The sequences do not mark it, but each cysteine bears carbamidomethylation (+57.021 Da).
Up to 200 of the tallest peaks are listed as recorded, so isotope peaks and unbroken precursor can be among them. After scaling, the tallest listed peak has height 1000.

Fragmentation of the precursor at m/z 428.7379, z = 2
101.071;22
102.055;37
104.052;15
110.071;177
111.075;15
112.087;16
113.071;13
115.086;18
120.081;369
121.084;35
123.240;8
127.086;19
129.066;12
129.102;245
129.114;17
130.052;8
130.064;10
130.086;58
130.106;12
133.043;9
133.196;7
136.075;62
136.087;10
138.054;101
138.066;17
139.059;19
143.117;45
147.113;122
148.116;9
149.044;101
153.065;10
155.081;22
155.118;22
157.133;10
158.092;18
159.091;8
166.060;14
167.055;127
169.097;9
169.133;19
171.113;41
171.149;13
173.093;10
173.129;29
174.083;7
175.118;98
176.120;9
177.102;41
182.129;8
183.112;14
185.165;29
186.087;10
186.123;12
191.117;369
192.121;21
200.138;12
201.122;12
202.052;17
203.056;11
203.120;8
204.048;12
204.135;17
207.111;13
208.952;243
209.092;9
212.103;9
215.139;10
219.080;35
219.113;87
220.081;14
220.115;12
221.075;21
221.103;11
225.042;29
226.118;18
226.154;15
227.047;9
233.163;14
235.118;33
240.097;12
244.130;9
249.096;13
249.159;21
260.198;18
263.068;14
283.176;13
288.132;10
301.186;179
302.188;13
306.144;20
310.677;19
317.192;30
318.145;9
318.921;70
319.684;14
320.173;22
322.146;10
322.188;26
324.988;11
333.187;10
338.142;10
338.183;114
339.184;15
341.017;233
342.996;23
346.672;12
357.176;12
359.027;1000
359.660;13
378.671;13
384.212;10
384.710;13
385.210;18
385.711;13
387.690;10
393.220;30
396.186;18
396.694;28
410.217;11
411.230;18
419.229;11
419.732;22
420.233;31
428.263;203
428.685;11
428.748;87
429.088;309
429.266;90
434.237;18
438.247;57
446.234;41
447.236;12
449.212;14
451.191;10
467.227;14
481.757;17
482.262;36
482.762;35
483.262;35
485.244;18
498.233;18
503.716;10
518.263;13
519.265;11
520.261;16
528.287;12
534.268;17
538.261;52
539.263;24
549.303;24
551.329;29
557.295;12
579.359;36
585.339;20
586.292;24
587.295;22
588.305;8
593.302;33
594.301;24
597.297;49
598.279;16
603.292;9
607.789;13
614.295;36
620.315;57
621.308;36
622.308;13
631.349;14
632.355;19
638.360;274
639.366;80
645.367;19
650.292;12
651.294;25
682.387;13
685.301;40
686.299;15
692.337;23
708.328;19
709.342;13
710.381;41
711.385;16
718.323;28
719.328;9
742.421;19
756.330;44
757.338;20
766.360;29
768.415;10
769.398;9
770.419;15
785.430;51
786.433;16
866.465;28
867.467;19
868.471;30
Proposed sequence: AFSLHPGK [almost certain, 99%]
PTMs: none
Monoisotopic mass: 855.4603 Da
Explained intensity: 32%
Bonds covered: 7 of 7
Neutral mass: 855.461 Da
Residues whose order the peaks leave open: none
Peak labels: y1 +K (147.11); y2 +G (204.14); y3 +P (301.19); y4 +H (438.25); y5 +L (551.33); y6 +S (638.36); y6^2 (319.68); y7 +F (785.43); y7^2 (393.22); b2 +AF (219.11); b3 +S (306.14); b4 +L (419.23); y1-18 (129.10); y1-17 (130.09); y2-18 (186.12); y3-18 (283.18); y4-18 (420.23); y6-18^2 (310.68); y7-18^2 (384.21); b3-18 (288.13); a2 (191.12); prec-18^2 (419.73); internal-SLH-18 (320.17); internal-SLH (338.18); H immonium (110.07); F immonium (120.08); H immonium+i (111.08); F immonium+i (121.08); y1+i (148.12); a2+i (192.12); b2+i (220.12); y3+i (302.19); internal-SLH+i (339.18); y6+i (639.37); y7+i (786.43)

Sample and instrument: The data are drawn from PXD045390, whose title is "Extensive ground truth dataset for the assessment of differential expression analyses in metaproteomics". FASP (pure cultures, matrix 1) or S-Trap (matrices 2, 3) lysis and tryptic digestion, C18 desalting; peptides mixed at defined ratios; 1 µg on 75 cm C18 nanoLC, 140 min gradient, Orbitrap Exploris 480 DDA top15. For digestion, trypsin was used. The fragmentation method was HCD, and the measurements were made on Orbitrap Exploris 480.